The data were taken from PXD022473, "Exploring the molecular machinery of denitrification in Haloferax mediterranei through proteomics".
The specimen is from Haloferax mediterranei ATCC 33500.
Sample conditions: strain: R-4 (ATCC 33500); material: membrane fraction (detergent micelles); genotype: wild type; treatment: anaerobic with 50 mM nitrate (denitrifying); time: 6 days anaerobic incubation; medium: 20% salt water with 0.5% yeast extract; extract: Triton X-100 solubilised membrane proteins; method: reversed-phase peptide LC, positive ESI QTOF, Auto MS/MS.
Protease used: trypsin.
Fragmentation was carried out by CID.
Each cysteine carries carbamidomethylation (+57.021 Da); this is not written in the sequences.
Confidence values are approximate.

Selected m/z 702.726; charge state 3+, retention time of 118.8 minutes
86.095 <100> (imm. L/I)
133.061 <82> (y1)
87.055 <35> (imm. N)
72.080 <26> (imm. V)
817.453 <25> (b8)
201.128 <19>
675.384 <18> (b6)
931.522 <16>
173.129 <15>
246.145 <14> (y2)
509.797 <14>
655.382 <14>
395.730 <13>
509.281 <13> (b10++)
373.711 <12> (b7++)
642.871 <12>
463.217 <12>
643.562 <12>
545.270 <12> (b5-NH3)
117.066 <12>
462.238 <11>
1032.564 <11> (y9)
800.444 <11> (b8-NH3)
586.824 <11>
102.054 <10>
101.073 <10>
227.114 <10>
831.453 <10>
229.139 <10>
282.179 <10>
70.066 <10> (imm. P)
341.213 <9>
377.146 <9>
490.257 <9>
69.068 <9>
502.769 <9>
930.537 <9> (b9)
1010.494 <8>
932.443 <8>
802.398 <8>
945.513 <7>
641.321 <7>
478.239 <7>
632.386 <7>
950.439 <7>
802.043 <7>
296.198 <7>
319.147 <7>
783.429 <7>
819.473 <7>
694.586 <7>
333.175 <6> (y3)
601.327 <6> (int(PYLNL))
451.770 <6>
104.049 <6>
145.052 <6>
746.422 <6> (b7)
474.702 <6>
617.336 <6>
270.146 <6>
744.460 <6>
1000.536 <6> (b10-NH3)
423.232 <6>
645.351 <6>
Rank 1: VSGFK(carb)IAAISGPYLNLVSLN
Certainty: very weak
Runners-up: (carb)-VSGFKIAAISGPYLNLVSLN - very weak
Too few site-determining ions to place the modification firmly.
Observed mass: 2105.156 Da